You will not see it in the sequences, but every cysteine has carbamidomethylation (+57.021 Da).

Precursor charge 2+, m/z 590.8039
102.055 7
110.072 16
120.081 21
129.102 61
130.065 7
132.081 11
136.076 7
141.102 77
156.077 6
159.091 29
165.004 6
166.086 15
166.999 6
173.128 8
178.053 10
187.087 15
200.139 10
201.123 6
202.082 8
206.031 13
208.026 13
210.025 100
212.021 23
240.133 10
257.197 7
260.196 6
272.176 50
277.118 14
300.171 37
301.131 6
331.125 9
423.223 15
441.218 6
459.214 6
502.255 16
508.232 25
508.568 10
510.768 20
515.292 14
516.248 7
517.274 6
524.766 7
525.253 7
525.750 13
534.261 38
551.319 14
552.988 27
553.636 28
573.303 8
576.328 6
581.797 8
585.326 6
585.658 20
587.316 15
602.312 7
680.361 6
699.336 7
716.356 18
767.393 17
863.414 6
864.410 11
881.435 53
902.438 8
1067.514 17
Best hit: IWNSEKKEF
Conf.: 99%
Precursor error: +0.7 ppm | Backbone bonds with an ion: 7 of 8 | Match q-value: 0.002 | From protein: Sodium/potassium-transporting ATPase subunit beta-1 (ATP1B1, P05026) | Residues: 16-24 | Neutral mass: 1179.593 Da
Interpreted peaks: 166.086 y1 | 423.223 y3 | 551.319 y4 | 680.361 y5 | 767.393 y6 | 881.435 y7 | 441.218 y7^2 | 1067.514 y8 | 534.261 y8^2 | 300.171 b2 | 277.118 y2-H2O | 864.410 y7-NH3 | 525.253 y8-H2O^2 | 525.750 y8-NH3^2 | 272.176 a2 | 581.797 p-H2O^2 | 331.125 NSE internal | 102.055 imm(E) | 120.081 imm(F) | 159.091 imm(W)

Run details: Sample species: Homo sapiens. Proteins were cut into peptides with chymotrypsin. Which instrument and fragmentation? Q Exactive Plus and HCD.